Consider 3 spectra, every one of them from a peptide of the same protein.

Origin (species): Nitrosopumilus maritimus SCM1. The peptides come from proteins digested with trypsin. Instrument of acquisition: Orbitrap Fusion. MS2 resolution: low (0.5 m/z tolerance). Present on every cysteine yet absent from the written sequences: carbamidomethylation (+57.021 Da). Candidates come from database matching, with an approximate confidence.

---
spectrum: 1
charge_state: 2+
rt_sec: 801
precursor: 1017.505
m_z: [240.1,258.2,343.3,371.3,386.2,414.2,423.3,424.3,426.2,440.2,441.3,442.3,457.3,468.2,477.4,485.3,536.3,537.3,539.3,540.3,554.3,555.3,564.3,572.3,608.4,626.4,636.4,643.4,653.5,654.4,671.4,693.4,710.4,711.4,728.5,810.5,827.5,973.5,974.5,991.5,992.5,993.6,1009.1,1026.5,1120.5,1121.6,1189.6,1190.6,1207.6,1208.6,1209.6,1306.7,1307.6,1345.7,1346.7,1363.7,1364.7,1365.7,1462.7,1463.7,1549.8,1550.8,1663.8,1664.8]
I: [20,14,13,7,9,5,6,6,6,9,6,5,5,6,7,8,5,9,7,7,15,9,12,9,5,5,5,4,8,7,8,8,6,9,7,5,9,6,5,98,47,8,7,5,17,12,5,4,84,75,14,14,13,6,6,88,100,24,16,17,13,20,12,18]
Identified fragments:
b3-H2O: 240.1
b3: 258.2
a4: 343.3
b4: 371.3
a5: 457.3
b5-NH3: 468.2
y5: 477.4
b5: 485.3
b6-H2O: 554.3
y6: 564.3
b6: 572.3
a7: 643.4
b7-H2O: 653.5
b7: 671.4
y7: 693.4
b8-H2O: 710.4
b8-NH3: 711.4
b8: 728.5
b9-NH3: 810.5
b9: 827.5
y10-H2O: 973.5
y10: 991.5
y10 M+1: 992.5
b11-NH3: 1026.5
y11: 1120.5
y11 M+1: 1121.6
y12-H2O: 1189.6
y12: 1207.6
y12 M+1: 1208.6
y13: 1306.7
y13 M+1: 1307.6
y14-H2O: 1345.7
y14-H2O M+1: 1346.7
y14: 1363.7
y15: 1462.7
y15 M+1: 1463.7
y16: 1549.8
y17: 1663.8
Assignment: VSAINSVGVSEPSNESSATAK [99%]

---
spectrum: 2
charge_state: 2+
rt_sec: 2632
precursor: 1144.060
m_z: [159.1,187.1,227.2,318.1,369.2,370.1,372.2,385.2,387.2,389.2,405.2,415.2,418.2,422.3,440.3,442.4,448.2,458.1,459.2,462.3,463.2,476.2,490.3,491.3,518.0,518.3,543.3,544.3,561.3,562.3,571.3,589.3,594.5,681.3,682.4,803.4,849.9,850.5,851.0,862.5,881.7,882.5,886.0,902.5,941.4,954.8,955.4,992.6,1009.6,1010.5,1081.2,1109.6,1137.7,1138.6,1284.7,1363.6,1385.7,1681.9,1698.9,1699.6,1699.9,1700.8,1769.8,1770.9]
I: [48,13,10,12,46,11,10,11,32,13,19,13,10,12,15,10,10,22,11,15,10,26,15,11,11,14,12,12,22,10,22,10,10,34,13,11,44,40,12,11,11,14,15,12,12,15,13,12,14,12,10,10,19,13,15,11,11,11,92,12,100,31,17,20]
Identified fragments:
imm W: 159.1
b3-H2O: 369.2
b3-H2O M+1: 370.1
b3: 387.2
a4: 490.3
b4: 518.3
a5: 561.3
b5-H2O: 571.3
b5: 589.3
y6: 681.3
y6 M+1: 682.4
y15++: 849.9
b8: 902.5
y9-NH3: 992.6
y9: 1009.6
y10: 1137.7
y10 M+1: 1138.6
y11: 1284.7
y12: 1385.7
y15-NH3: 1681.9
y15: 1698.9
y16: 1769.8
y16 M+1: 1770.9
Assignment: LSWMAPSETFQQSISGYNIK [99%]

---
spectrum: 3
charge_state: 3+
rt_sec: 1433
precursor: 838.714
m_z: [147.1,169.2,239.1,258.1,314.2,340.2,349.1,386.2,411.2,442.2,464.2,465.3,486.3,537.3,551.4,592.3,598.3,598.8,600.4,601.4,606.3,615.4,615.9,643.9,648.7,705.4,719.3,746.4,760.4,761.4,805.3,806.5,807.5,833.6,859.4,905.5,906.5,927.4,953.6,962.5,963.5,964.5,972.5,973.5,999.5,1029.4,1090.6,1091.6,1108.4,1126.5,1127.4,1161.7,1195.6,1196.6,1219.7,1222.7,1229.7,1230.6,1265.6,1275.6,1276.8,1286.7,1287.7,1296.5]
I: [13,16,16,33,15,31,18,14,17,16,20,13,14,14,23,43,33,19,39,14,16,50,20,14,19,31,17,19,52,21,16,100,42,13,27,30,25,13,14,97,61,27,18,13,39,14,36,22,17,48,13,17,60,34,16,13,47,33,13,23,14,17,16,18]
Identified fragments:
b3: 258.1
y3: 349.1
b5-H2O: 442.2
y4: 464.2
y5: 592.3
b13++: 648.7
y6: 705.4
b8: 719.3
b17++: 805.3
y7: 806.5
y7 M+1: 807.5
y8: 905.5
y9: 962.5
y9 M+1: 963.5
y10: 1090.6
y10 M+1: 1091.6
b11-H2O: 1108.4
b11: 1126.5
b11 M+1: 1127.4
y11: 1161.7
y13: 1275.6
y13 M+1: 1276.8
b13: 1296.5
Assignment: LGSSDSGDDEYLGGAQGVTIQDSSR [99%]

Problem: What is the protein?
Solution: Fibronectin type III domain protein (Nmar_1047, A9A3L1).

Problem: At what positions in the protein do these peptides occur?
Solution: LGSSDSGDDEYLGGAQGVTIQDSSR (130-154), LSWMAPSETFQQSISGYNIK (468-487), VSAINSVGVSEPSNESSATAK (638-658).

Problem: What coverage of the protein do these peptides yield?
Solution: The peptides include 66 of the 903 residues of the protein (7%).